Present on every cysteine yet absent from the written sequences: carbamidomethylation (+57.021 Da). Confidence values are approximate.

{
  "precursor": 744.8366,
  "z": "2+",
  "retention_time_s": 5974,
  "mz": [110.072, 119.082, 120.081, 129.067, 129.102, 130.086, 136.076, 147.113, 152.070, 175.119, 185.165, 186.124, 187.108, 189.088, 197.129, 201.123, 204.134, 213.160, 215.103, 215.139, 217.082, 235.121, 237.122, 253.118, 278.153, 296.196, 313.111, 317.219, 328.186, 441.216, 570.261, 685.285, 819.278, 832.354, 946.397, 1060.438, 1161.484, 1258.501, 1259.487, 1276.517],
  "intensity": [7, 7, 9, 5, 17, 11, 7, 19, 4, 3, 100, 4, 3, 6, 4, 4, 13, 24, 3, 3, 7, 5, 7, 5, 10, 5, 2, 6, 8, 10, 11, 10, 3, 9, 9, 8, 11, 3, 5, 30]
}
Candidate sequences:
- LVDTNNFDEYMK | 0.99
Mods: none; Formula: C65H97N15O23S; Neutral mass: 1487.659 Da
Marked peaks:
m/z 120.081: imm. F
m/z 129.102: y1-H2O
m/z 130.086: y1-NH3
m/z 136.076: imm. Y
m/z 147.113: y1
m/z 185.165: a2
m/z 187.108: int VD-CO
m/z 189.088: int DT-CO
m/z 213.160: b2
m/z 215.103: int VD
m/z 217.082: int DT
m/z 278.153: y2
m/z 328.186: b3
m/z 441.216: y3
m/z 570.261: y4
m/z 685.285: y5
m/z 832.354: y6
m/z 946.397: y7
m/z 1060.438: y8
m/z 1161.484: y9
m/z 1258.501: y10-H2O
m/z 1259.487: y10-NH3
m/z 1276.517: y10

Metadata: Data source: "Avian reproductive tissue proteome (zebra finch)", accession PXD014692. Species sampled: Taeniopygia guttata. Recorded for this sample: run type: fraction series; extract: RIPA buffer protein extract, SDS-PAGE in-gel tryptic digest. Proteins were proteolysed with trypsin. Note that the data were acquired on Q Exactive with HCD fragmentation.